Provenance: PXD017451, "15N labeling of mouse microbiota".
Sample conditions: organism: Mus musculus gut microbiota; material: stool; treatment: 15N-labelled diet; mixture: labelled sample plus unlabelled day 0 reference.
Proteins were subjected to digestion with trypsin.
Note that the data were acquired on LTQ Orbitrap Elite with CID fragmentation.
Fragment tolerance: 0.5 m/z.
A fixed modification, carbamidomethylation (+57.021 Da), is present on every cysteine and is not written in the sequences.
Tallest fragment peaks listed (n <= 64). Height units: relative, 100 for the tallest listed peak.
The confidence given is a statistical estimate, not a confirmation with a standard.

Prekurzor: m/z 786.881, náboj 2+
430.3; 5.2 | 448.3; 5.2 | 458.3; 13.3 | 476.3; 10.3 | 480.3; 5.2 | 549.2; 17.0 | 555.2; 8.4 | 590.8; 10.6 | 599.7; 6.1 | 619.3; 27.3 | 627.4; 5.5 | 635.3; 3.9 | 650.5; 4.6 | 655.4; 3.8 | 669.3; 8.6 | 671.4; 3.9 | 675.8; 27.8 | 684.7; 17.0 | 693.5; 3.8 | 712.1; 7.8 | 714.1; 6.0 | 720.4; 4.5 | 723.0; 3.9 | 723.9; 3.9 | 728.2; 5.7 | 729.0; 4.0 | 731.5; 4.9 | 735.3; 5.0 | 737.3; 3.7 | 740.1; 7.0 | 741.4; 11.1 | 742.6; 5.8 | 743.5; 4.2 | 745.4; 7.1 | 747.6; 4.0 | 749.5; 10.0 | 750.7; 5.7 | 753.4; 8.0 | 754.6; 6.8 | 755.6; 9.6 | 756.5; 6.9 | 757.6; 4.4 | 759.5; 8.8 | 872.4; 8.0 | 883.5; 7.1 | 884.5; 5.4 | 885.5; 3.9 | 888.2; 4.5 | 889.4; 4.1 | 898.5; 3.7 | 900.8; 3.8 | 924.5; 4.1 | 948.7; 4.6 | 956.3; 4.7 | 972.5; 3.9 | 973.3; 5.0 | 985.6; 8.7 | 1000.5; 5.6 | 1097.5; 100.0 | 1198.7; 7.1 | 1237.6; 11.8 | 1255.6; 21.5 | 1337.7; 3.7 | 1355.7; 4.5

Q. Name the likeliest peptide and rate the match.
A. GFIGTPQMNFFDAK
ID confidence: 0.99

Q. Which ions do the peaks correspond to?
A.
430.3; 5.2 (?) | 448.3; 5.2 (a5) | 458.3; 13.3 (b5-H2O) | 476.3; 10.3 (b5) | 480.3; 5.2 (y4) | 549.2; 17.0 (y9 2+) | 555.2; 8.4 (b6-H2O) | 590.8; 10.6 (y10-H2O 2+) | 599.7; 6.1 (?) | 619.3; 27.3 (y11-H2O 2+) | 627.4; 5.5 (y5) | 635.3; 3.9 (?) | 650.5; 4.6 (?) | 655.4; 3.8 (?) | 669.3; 8.6 (?) | 671.4; 3.9 (?) | 675.8; 27.8 (y12-H2O 2+) | 684.7; 17.0 (y12 2+) | 693.5; 3.8 (?) | 712.1; 7.8 (?) | 714.1; 6.0 (?) | 720.4; 4.5 (?) | 723.0; 3.9 (?) | 723.9; 3.9 (?) | 728.2; 5.7 (?) | 729.0; 4.0 (?) | 731.5; 4.9 (?) | 735.3; 5.0 (?) | 737.3; 3.7 (?) | 740.1; 7.0 (?) | 741.4; 11.1 (y6) | 742.6; 5.8 (y6 isotope) | 743.5; 4.2 (?) | 745.4; 7.1 (?) | 747.6; 4.0 (?) | 749.5; 10.0 (y13-H2O 2+) | 750.7; 5.7 (?) | 753.4; 8.0 (?) | 754.6; 6.8 (?) | 755.6; 9.6 (?) | 756.5; 6.9 (?) | 757.6; 4.4 (?) | 759.5; 8.8 (?) | 872.4; 8.0 (y7) | 883.5; 7.1 (?) | 884.5; 5.4 (?) | 885.5; 3.9 (?) | 888.2; 4.5 (?) | 889.4; 4.1 (?) | 898.5; 3.7 (?) | 900.8; 3.8 (?) | 924.5; 4.1 (?) | 948.7; 4.6 (?) | 956.3; 4.7 (?) | 972.5; 3.9 (?) | 973.3; 5.0 (?) | 985.6; 8.7 (?) | 1000.5; 5.6 (y8) | 1097.5; 100.0 (y9) | 1198.7; 7.1 (?) | 1237.6; 11.8 (y11-H2O) | 1255.6; 21.5 (y11) | 1337.7; 3.7 (b12-H2O) | 1355.7; 4.5 (b12)

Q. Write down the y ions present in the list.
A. y4, y5, y6, y7, y8, y9, y11 and y12.